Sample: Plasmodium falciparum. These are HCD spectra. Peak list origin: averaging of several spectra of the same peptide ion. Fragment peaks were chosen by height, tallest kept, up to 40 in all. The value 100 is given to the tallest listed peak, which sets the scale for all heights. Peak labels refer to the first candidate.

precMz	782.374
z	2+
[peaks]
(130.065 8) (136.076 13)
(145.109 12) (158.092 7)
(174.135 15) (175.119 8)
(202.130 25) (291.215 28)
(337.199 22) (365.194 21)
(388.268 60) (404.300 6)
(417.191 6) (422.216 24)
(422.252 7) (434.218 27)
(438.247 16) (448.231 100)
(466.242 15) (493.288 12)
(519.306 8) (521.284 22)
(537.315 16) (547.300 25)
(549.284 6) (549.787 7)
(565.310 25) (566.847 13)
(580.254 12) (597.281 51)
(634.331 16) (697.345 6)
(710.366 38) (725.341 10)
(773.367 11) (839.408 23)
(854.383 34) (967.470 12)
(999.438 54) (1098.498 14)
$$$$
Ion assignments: 175.119 (y1 +R) | 434.218 (y4 +GAM) | 597.281 (y5 +Y) | 710.366 (y6 +I) | 839.408 (y7 +E) | 999.438 (y8 +C[Carbamidomethyl]) | 1098.498 (y9 +V) | 202.130 (b1 +[iTRAQ4plex]-G) | 365.194 (b2 +Y) | 466.242 (b3 +T) | 565.310 (b4 +V) | 725.341 (b5 +C[Carbamidomethyl]) | 854.383 (b6 +E) | 967.470 (b7 +I) | 158.092 (y1-NH3) | 417.191 (y4-NH3) | 580.254 (y5-NH3) | 448.231 (b3-H2O) | 547.300 (b4-H2O) | 174.135 (a1) | 337.199 (a2) | 438.247 (a3) | 537.315 (a4) | 697.345 (a5) | 773.367 (p-H2O++) | 136.076 (imm Y) | 145.109 (tag ion)
Candidate sequences:
#1 [iTRAQ4plex]-GYTVC[Carbamidomethyl]EIYGAMR (confidence 0.99)
Modified residues: an iTRAQ 4-plex tag on the N-terminus and carbamidomethylation on C5
Theoretical neutral mass: 1562.7343 Da
Explained intensity: 74%
Backbone bonds with an ion: 9 of 11
Order not shown by the fragments: G9-M11